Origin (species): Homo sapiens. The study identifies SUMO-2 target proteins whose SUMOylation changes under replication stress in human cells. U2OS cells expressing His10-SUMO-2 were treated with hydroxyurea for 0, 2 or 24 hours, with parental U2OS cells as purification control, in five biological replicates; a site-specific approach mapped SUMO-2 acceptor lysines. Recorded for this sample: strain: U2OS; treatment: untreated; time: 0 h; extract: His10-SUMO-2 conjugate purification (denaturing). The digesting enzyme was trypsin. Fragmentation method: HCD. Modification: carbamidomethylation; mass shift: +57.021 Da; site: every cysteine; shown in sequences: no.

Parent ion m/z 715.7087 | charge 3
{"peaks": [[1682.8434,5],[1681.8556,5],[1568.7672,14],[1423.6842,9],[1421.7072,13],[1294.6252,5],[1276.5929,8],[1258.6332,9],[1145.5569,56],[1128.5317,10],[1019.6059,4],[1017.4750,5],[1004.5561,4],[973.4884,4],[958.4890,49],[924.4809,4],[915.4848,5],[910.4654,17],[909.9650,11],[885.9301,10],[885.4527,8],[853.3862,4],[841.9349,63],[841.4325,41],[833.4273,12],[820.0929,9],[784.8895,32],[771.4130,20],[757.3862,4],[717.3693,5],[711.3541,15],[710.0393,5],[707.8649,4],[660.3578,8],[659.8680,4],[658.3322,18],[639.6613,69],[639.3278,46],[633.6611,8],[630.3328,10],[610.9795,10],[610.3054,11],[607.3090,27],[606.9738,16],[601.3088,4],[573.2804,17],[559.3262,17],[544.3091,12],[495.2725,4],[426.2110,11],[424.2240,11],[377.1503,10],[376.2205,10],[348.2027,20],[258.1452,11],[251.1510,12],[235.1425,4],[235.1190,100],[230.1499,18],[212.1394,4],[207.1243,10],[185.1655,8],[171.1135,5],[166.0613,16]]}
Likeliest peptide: TKPHLFYIPGRMCPATQK (confidence 0.99)
Modified residues: only the fixed ones
Molecular formula: C97H153N27O24S2
Calculated mass: 2144.1023 Da
Precursor error: +0.9 ppm
Source protein: Pinin (PNN, Q9H307)
Taxon: Homo sapiens
Neutral mass: 2144.104 Da
Residues the ladder does not order: T1-K2, P9-C13, P14-A15, T16-K18
Peak labels: 376.22 is y3; 544.31 is y5; 1145.56 is y10; 573.28 is y10++; 1258.63 is y11; 1421.71 is y12; 711.35 is y12++; 1568.77 is y13; 784.89 is y13++; 1681.86 is y14; 841.43 is y14++; 909.97 is y15++; 606.97 is y15+++; 958.49 is y16++; 639.33 is y16+++; 230.15 is b2; 885.45 is b15++; 258.15 is y2-NH3; 1128.53 is y10-NH3; 212.14 is b2-H2O; 710.04 is prec-NH3+++; 348.20 is PHL internal; 424.22 is LFY internal; 495.27 is PHLF internal; 658.33 is PHLFY internal; 607.31 is y15+++ isotope; 639.66 is y16+++ isotope; 841.93 is y14++ isotope; 910.47 is y15++ isotope